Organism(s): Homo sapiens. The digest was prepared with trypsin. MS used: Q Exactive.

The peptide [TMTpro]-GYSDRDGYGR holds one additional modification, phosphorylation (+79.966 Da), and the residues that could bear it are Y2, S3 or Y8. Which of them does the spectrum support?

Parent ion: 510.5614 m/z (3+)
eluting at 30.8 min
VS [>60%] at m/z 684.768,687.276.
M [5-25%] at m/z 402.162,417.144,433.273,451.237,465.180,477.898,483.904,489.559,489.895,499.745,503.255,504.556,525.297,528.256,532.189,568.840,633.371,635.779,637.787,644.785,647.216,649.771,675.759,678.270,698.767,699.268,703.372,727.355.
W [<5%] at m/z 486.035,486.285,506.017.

Y8, not S3, is consistent with y6++ at 402.162, y4 at 532.189 and y5 at 647.216. y6++ at 402.162, y4 at 532.189 and y5 at 647.216 can be explained by Y8 but not by Y2. Site assignment: Y8 ([TMTpro]-GYSDRDGY[Phospho]GR).

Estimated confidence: confident, 99%
Interpreted peaks:
y6++: 402.162
precursor-H3PO4+++: 477.898
b6++: 499.745
precursor-H2O+++: 504.556
b2: 525.297
b7++: 528.256
y4: 532.189
y5: 647.216
b8++: 649.771
b4: 727.355